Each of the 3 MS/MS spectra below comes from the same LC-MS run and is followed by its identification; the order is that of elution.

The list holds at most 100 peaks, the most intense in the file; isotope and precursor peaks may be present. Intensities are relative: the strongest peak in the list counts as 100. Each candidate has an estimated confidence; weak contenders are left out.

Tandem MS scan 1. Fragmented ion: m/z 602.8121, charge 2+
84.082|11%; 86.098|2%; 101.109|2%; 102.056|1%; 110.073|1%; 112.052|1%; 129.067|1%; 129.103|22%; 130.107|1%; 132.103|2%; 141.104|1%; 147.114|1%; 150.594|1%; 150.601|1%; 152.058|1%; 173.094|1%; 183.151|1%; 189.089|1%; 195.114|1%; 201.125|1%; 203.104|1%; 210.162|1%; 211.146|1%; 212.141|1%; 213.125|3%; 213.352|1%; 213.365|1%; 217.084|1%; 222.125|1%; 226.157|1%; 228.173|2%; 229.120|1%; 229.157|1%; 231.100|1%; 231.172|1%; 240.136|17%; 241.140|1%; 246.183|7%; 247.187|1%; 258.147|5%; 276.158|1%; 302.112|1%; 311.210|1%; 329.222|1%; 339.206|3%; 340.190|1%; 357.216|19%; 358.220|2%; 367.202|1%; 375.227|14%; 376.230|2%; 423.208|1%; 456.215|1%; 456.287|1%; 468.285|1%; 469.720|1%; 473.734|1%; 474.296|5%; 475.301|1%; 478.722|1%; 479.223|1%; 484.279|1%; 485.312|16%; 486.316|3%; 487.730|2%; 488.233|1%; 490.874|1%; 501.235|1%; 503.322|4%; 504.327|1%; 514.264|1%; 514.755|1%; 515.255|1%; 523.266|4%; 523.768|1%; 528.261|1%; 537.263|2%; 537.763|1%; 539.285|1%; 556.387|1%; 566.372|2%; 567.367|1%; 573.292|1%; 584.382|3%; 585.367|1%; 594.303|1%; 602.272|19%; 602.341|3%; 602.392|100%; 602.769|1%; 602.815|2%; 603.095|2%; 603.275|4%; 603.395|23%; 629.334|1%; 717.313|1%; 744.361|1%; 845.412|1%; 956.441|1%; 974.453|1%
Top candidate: KENEKDTEVL
Est. probability: 99%
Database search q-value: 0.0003 | Protein: Macoilin (MACO1, Q8N5G2) | Protein positions: 545-554
Fragment matches: immonium K-NH3 at 84.082, immonium L/I at 86.098, a1 at 101.109, immonium E at 102.056, y1 at 132.103, y2 at 231.172, b2-H2O at 240.136, b2-H2O iso1 at 241.140, b2 at 258.147, b7 2+ at 423.208, b8-H2O 2+ at 478.722, b8-H2O 2+ iso1 at 479.223, b8 2+ at 487.730, b8 2+ iso1 at 488.233, b4 at 501.235, b9-H2O 2+ at 528.261, b9 2+ at 537.263, b9 2+ iso1 at 537.763, p-NH3 2+ at 594.303, p 2+ at 602.815, b5 at 629.334, b6 at 744.361, b7 at 845.412, b8-H2O at 956.441, b8 at 974.453

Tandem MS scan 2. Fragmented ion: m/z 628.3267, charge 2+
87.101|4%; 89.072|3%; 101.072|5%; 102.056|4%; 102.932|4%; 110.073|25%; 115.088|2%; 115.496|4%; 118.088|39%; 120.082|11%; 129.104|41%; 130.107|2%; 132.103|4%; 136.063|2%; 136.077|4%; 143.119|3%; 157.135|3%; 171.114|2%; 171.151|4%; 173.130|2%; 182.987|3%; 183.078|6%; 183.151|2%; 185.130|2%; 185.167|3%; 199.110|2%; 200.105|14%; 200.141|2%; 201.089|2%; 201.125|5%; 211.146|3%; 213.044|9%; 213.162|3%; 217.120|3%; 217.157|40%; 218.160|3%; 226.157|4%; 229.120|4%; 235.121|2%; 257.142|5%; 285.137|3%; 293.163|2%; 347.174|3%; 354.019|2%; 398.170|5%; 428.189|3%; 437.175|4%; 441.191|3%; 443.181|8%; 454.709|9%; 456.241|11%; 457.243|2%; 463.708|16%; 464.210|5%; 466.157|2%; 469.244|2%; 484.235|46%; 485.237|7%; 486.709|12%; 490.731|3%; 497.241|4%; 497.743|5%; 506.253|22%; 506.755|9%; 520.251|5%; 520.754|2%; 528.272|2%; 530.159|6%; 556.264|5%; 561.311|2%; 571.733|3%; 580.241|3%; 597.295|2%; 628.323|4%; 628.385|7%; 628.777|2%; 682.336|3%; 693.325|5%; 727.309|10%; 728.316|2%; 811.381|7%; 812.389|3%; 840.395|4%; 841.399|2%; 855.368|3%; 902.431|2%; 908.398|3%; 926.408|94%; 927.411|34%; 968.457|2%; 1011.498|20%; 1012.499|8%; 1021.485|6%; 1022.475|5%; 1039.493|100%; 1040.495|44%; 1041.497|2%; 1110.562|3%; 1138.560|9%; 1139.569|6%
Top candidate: AQFHPTEDLVV
Est. probability: 99%
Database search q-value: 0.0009 | Protein: Coatomer subunit alpha (COPA, P53621) | Protein positions: 141-151
Fragment matches: immonium Q at 101.072, immonium E at 102.056, immonium H at 110.073, y1 at 118.088, immonium F at 120.082, int. PT-CO at 171.114, b2-NH3 at 183.078, int. LV-CO at 185.167, int. PT at 199.110, b2 at 200.105, int. DL-CO at 201.125, int. LV at 213.162, y2 at 217.157, y2 iso1 at 218.160, int. DL at 229.120, int. HP at 235.121, int. FH-CO at 257.142, int. FH at 285.137, b3 at 347.174, int. PTED at 443.181, a4 at 456.241, a4 iso1 at 457.243, b8 2+ at 463.708, b8 2+ iso1 at 464.210, b4 at 484.235, b4 iso1 at 485.237, b9 2+ at 520.251, b9 2+ iso1 at 520.754, int. PTEDL at 556.264, p 2+ at 628.323, b6 at 682.336, b7 at 811.381, b7 iso1 at 812.389, b8-H2O at 908.398, b8 at 926.408, b8 iso1 at 927.411, a9 at 1011.498, a9 iso1 at 1012.499, b9-H2O at 1021.485, b9-NH3 at 1022.475, b9 at 1039.493, b9 iso1 at 1040.495, b9 iso2 at 1041.497, a10 at 1110.562, b10 at 1138.560, b10 iso1 at 1139.569

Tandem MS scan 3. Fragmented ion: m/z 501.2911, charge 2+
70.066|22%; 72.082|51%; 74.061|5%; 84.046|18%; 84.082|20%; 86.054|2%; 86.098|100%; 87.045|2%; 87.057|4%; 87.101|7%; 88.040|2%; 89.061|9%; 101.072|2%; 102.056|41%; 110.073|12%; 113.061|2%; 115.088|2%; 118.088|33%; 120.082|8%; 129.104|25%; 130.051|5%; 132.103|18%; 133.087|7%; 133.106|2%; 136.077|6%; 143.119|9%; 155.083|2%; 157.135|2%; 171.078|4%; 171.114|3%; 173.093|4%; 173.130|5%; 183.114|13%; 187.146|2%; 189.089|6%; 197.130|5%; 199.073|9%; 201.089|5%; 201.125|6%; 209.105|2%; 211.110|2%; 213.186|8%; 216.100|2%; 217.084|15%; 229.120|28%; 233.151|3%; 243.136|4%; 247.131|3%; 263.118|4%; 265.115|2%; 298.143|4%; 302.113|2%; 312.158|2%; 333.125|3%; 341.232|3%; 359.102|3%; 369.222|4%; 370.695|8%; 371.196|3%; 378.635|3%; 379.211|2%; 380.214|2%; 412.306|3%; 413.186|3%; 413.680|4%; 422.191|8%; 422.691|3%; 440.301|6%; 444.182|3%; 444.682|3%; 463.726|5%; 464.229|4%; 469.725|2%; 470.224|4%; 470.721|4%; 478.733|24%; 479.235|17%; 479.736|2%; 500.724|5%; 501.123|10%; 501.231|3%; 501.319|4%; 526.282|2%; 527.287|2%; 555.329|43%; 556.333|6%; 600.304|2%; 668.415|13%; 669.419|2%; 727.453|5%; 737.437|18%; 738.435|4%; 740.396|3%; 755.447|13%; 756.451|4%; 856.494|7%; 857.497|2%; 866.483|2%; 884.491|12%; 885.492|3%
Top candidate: RLAVDLSEV
Est. probability: 99%
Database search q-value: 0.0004 | Protein: Transformation/transcription domain-associated protein (TRRAP, Q9Y4A5) | Protein positions: 2004-2012
Fragment matches: immonium V at 72.082, immonium E-H2O at 84.046, immonium L/I at 86.098, immonium L/I iso1 at 87.101, immonium D at 88.040, immonium E at 102.056, y1 at 118.088, int. AV-CO at 143.119, int. AV at 171.114, int. LS-CO at 173.130, int. LS-H2O at 183.114, int. SE-CO at 189.089, int. SE-H2O at 199.073, int. LS at 201.125, int. SE at 217.084, y2-H2O at 229.120, y2 at 247.131, b3 at 341.232, b7-H2O 2+ at 369.222, a4 at 412.306, b4 at 440.301, b5 at 555.329, b5 iso1 at 556.333, b6 at 668.415, b6 iso1 at 669.419, a7 at 727.453, b7-H2O at 737.437, b7-H2O iso1 at 738.435, b7 at 755.447, b7 iso1 at 756.451, a8 at 856.494, a8 iso1 at 857.497, b8-H2O at 866.483, b8 at 884.491, b8 iso1 at 885.492

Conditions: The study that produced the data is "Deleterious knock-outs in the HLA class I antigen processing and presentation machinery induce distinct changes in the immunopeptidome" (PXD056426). The sample material stems from Homo sapiens. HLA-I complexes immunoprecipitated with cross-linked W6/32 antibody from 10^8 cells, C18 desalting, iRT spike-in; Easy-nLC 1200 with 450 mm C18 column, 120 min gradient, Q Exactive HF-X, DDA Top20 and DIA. The sample: strain: HAP1; material: cultured cells; extract: HLA class I immunopeptides (W6/32 immunoprecipitation). Digestion enzyme: none used. Peptide fragmentation: HCD.